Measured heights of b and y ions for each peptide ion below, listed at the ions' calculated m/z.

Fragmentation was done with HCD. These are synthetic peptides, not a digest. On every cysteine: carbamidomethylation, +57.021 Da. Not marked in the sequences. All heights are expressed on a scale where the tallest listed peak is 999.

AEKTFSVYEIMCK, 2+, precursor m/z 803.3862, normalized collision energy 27
- 147.113:200 = y1
- 307.143:380 = y2
- 329.182:190 = b3
- 430.230:300 = b4
- 438.184:290 = y3
- 551.268:180 = y4
- 577.298:200 = b5
- 680.311:260 = y5
- 703.346:969 = y11 2+
- 763.398:120 = b7
- 767.868:120 = y12 2+
- 843.374:430 = y6
- 942.442:160 = y7
- 1029.474:509 = y8
- 1168.589:150 = b10
- 1176.543:719 = y9
- 1277.590:999 = y10

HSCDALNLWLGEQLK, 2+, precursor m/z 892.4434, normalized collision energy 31
- 147.113:230 = y1
- 225.098:969 = b2
- 260.197:330 = y2
- 385.129:120 = b3
- 388.255:230 = y3
- 456.206:110 = b8 2+
- 500.156:360 = b4
- 517.298:150 = y4
- 549.245:200 = b9 2+
- 571.193:330 = b5
- 574.320:999 = y5
- 605.787:40 = b10 2+
- 634.298:40 = b11 2+
- 684.277:320 = b6
- 687.404:599 = y6
- 798.320:380 = b7
- 819.391:30 = b14 2+
- 873.483:649 = y7
- 911.404:729 = b8
- 986.567:290 = y8
- 1097.483:460 = b9
- 1100.610:400 = y9
- 1210.567:320 = b10
- 1213.694:190 = y10
- 1267.589:80 = b11
- 1284.731:220 = y11
- 1396.631:140 = b12
- 1399.758:120 = y12
- 1524.690:100 = b13
- 1559.789:360 = y13
- 1637.774:30 = b14
- 1646.821:280 = y14

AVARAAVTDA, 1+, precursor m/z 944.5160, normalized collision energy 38
- 171.113:539 = b2
- 205.082:40 = y2
- 242.150:300 = b3
- 306.130:80 = y3
- 398.251:509 = b4
- 469.288:110 = b5
- 540.325:120 = b6
- 639.394:80 = b7
- 703.373:60 = y7
- 740.441:80 = b8
- 774.410:50 = y8
- 855.468:919 = b9
- 873.479:999 = y9

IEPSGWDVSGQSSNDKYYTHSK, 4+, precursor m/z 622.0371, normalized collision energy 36
- 147.113:579 = y1
- 234.145:789 = y2
- 243.134:979 = b2
- 371.204:689 = y3
- 472.251:440 = y4
- 484.240:260 = b5
- 578.275:160 = y9 2+
- 621.791:370 = y10 2+
- 635.315:539 = y5
- 665.307:519 = y11 2+
- 670.320:220 = b6
- 729.336:190 = y12 2+
- 757.847:779 = y13 2+
- 785.346:549 = b7
- 798.378:599 = y6
- 801.363:999 = y14 2+
- 850.897:160 = y15 2+
- 884.415:130 = b8
- 926.473:350 = y7
- 1001.451:120 = y17 2+
- 1041.500:230 = y8
- 1155.543:160 = y9
- 1242.575:210 = y10
- 1243.559:140 = b12
- 1329.607:410 = y11
- 1330.591:230 = b13

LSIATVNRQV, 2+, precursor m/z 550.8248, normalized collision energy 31
- 201.123:360 = b2
- 246.145:20 = y2
- 314.207:100 = b3
- 358.706:30 = y6 2+
- 402.246:60 = y3
- 428.256:20 = b8 2+
- 450.767:60 = y8 2+
- 486.292:20 = b5
- 516.289:340 = y4
- 615.357:370 = y5
- 716.405:809 = y6
- 787.442:999 = y7
- 855.505:30 = b8
- 900.526:270 = y8
- 987.558:180 = y9

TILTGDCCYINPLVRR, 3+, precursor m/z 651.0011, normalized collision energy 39
- 175.119:579 = y1
- 215.139:729 = b2
- 320.716:30 = y5 2+
- 328.223:40 = b3
- 331.220:40 = y2
- 377.738:40 = y6 2+
- 430.288:30 = y3
- 434.280:30 = y7 2+
- 515.811:80 = y8 2+
- 543.373:10 = y4
- 595.827:120 = y9 2+
- 640.425:160 = y5
- 675.842:999 = y10 2+
- 754.468:100 = y6
- 761.866:380 = y12 2+
- 812.390:619 = y13 2+
- 867.552:40 = y7
- 868.932:739 = y14 2+
- 925.474:20 = y15 2+
- 1030.616:50 = y8
- 1190.646:20 = y9

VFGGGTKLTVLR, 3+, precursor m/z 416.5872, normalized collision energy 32
- 175.119:230 = y1
- 247.144:70 = b2
- 288.203:80 = y2
- 365.253:70 = y6 2+
- 387.271:110 = y3
- 415.777:30 = y7 2+
- 444.287:90 = y8 2+
- 472.798:200 = y9 2+
- 488.319:549 = y4
- 501.309:999 = y10 2+
- 574.843:470 = y11 2+
- 601.403:739 = y5
- 729.498:280 = y6
- 830.546:60 = y7
- 861.483:10 = b9
- 887.567:40 = y8
- 944.589:60 = y9
- 1001.610:80 = y10

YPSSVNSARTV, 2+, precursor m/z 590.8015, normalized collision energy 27
- 219.134:20 = y2
- 261.123:160 = b2
- 348.155:60 = b3
- 375.235:20 = y3
- 435.187:30 = b4
- 446.272:40 = y4
- 460.743:20 = y9 2+
- 481.738:20 = b9 2+
- 509.270:999 = y10 2+
- 532.262:30 = b10 2+
- 533.304:90 = y5
- 534.256:40 = b5
- 647.347:350 = y6
- 746.416:130 = y7
- 833.448:230 = y8
- 920.480:619 = y9
- 1017.532:140 = y10

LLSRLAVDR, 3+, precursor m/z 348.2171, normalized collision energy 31
- 175.119:310 = y1
- 227.175:20 = b2
- 290.146:30 = y2
- 365.222:20 = y6 2+
- 389.214:50 = y3
- 408.738:869 = y7 2+
- 460.251:100 = y4
- 465.280:999 = y8 2+
- 573.336:130 = y5

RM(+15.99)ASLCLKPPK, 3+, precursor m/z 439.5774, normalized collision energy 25
- 147.113:270 = y1
- 231.610:187 = b4 2+
- 235.160:42 = y4 2+
- 244.166:125 = y2
- 288.152:62 = b5 2+
- 291.702:62 = y5 2+
- 304.144:21 = b2
- 341.218:999 = y3
- 368.167:83 = b6 2+
- 371.718:229 = y6 2+
- 375.181:62 = b3
- 428.260:62 = y7 2+
- 462.213:541 = b4
- 469.313:291 = y4
- 488.757:83 = b8 2+
- 537.283:500 = b9 2+
- 575.297:687 = b5
- 582.397:375 = y5
- 585.810:395 = b10 2+
- 735.328:229 = b6
- 742.428:375 = y6
- 848.412:250 = b7
- 855.512:42 = y7
- 976.507:83 = b8

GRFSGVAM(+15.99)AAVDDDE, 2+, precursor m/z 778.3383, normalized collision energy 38
- 148.060:579 = y1
- 214.130:130 = b2
- 263.087:789 = y2
- 338.182:250 = b7 2+
- 361.198:50 = b3
- 378.114:80 = y3
- 411.700:480 = b8 2+
- 447.219:150 = b9 2+
- 448.230:80 = b4
- 493.141:80 = y4
- 505.252:140 = b5
- 604.320:430 = b6
- 675.357:999 = b7
- 822.393:450 = b8
- 893.430:330 = b9
- 964.467:450 = b10
- 1063.535:110 = b11
- 1178.562:60 = b12

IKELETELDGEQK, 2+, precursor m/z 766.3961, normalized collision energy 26
- 147.113:70 = y1
- 242.186:370 = b2
- 275.171:120 = y2
- 371.229:300 = b3
- 404.214:20 = y3
- 461.235:310 = y4
- 484.313:110 = b4
- 576.262:140 = y5
- 613.356:160 = b5
- 629.314:30 = b11 2+
- 689.346:160 = y6
- 709.854:619 = y12 2+
- 714.403:60 = b6
- 818.389:160 = y7
- 843.446:90 = b7
- 919.437:460 = y8
- 956.530:70 = b8
- 1048.479:410 = y9
- 1071.557:180 = b9
- 1128.578:20 = b10
- 1161.563:430 = y10
- 1257.621:130 = b11
- 1290.606:999 = y11
- 1385.679:60 = b12

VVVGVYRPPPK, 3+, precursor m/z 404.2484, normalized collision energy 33
- 147.113:380 = y1
- 171.113:50 = y3 2+
- 199.144:340 = b2
- 244.166:110 = y2
- 341.218:160 = y3
- 355.234:20 = b4
- 379.221:30 = y6 2+
- 428.756:50 = y7 2+
- 438.271:310 = y4
- 457.266:200 = y8 2+
- 506.801:140 = y9 2+
- 594.372:110 = y5
- 757.436:549 = y6
- 856.504:130 = y7
- 913.525:999 = y8
- 1012.594:40 = y9

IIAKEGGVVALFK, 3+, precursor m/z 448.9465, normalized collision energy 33
- 147.113:649 = y1
- 204.136:40 = y3 2+
- 227.175:380 = b2
- 294.181:659 = y2
- 407.265:320 = y3
- 478.302:639 = y4
- 524.313:500 = y10 2+
- 559.832:470 = y11 2+
- 577.371:330 = y5
- 612.372:40 = b6
- 616.374:270 = y12 2+
- 669.393:140 = b7
- 676.439:50 = y6
- 733.461:110 = y7
- 768.461:170 = b8
- 790.482:689 = y8
- 919.525:999 = y9
- 938.567:40 = b10
- 1047.620:60 = y10